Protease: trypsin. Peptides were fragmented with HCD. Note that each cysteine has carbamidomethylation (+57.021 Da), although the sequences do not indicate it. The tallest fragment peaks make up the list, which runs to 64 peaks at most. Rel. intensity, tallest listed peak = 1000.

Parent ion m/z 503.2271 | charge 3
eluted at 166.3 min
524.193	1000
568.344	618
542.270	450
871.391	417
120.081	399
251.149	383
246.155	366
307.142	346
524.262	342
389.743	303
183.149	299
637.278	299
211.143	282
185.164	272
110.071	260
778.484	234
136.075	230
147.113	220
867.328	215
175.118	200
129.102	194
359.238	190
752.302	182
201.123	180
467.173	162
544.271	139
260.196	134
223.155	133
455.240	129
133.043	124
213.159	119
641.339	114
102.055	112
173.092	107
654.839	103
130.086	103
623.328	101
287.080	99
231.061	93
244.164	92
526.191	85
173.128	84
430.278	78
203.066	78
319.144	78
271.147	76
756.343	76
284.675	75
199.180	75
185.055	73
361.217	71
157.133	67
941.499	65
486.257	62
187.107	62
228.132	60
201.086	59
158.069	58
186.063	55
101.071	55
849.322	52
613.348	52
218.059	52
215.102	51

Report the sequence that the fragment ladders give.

Precursor m/z 503.2271 at 3+ works out to 1506.659 Da neutral mass.

y ladder (C-terminus first), start = water + proton (19.018):
y1 147.113: +128.095 = K
y2 307.142: +160.029 = C(+57.02)
y3 467.173: +160.031 = C(+57.02)
y4 524.193: +57.020 = G
y5 637.278: +113.085 = L/I
y6 752.302: +115.024 = D
y7 867.328: +115.026 = D
Spacing between the final y ion and MH+: 640.34 = a gap, left open

The b series is read from the N-terminus and starts from a proton (1.007):
b2 251.149: +250.142 = possibly H + L/I (order not shown)
b4 455.240: +204.091 = possibly F + G (order not shown)
b5 542.270: +87.030 = S
b6 641.339: +99.069 = V
b8 871.391: +230.052 = a mass that would fit D + D

Reading, N- to C-terminus: {250.142}{204.091}SVDDLGCCK (unresolved stretches are given as masses). Each L may be isoleucine.

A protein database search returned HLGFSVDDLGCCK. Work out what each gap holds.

The gap of 250.142 is HL, calculated 250.143.
The gap of 204.091 is GF, calculated 204.090.
Its calculated mass is 1506.660 Da, and the precursor gives 1506.659.

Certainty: very strong, 99%
Fragment matches: 110.071 is imm H, 120.081 is imm F, 129.102 is y1-H2O, 130.086 is y1-NH3, 133.043 is imm C(cam), 147.113 is y1, 187.107 is SV internal, 203.066 is DD-CO internal, 215.102 is VD internal, 218.059 is GC internal, 223.155 is a2, 231.061 is DD internal, 251.149 is b2, 307.142 is y2, 319.144 is y5++, 455.240 is b4, 467.173 is y3, 524.193 is y4, 524.262 is b5-H2O, 542.270 is b5, 613.348 is a6, 623.328 is b6-H2O, 637.278 is y5, 641.339 is b6, 752.302 is y6, 849.322 is y7-H2O, 867.328 is y7, 871.391 is b8